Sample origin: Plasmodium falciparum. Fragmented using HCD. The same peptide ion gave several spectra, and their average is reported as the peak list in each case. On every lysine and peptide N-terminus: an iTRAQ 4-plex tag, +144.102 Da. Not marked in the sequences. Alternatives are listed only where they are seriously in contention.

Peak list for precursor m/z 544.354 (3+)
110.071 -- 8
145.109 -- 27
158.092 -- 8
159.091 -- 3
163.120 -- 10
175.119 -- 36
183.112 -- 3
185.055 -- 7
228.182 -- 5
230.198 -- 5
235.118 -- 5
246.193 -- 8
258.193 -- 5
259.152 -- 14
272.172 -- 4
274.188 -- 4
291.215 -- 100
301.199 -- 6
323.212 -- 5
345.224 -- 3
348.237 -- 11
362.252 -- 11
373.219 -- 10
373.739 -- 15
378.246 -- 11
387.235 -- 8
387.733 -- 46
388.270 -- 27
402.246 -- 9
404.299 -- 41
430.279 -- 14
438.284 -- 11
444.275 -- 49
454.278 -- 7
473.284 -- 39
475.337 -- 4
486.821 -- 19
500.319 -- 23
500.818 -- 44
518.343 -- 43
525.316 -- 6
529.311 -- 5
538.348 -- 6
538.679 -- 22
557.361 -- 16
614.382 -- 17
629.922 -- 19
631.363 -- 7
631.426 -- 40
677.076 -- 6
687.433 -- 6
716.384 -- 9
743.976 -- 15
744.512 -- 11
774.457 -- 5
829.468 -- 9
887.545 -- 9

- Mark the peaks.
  {"y(1)": 291.22, "y(2)": 404.30, "y(3)": 518.34, "y(4)": 631.43, "y(5)": 744.51, "y(8)^2+": 629.92, "y(9)^2+": 687.43, "b(1)": 258.19, "b(2)": 373.22, "b(3)^2+": 323.21, "b(4)": 774.46, "b(4)^2+": 387.73, "b(5)": 887.55, "b(5)^2+": 444.28, "b(6)^2+": 500.82, "b(7)^2+": 557.36, "b(8)^2+": 614.38, "y(1)-17": 274.19, "a(1)": 230.20, "a(2)": 345.22, "p-18^3+": 538.35, "p-17^3+": 538.68, "int(KE)": 402.25, "whole tag": 145.11}

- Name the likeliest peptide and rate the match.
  {"IDKELLLNIK": "99%"}